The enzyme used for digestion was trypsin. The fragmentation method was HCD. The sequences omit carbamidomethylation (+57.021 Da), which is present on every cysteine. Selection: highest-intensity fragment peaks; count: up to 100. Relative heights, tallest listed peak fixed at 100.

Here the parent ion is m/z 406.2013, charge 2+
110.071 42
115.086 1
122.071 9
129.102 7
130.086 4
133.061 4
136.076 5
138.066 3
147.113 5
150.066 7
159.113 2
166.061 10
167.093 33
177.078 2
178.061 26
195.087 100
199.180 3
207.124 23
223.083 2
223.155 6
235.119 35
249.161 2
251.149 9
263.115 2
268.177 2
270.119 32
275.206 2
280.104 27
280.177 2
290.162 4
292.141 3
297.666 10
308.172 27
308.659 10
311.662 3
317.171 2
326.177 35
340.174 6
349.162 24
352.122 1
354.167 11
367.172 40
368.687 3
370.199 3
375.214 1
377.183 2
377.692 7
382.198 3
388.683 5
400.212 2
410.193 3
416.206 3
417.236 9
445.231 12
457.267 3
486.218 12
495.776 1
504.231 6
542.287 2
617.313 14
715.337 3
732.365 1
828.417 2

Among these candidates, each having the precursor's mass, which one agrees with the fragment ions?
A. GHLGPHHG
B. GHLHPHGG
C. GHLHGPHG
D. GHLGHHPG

Answer B: GHLHPHGG.

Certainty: high, 99%
Labelled peaks: immonium H = 110.071, y2 = 133.061, a2 = 167.093, b2-H2O = 177.078, b2 = 195.087, int(HP-CO) = 207.124, int(HL-CO) = 223.155, int(HP) = 235.119, int(HL) = 251.149, y3 = 270.119, a3 = 280.177, b3-H2O = 290.162, int(PHG) = 292.141, b3 = 308.172, b6²⁺ = 340.174, y4-H2O = 349.162, y4 = 367.172, b7²⁺ = 368.687, y7²⁺ = 377.692, a4 = 417.236, b4 = 445.231, y5 = 504.231, b5 = 542.287, y6 = 617.313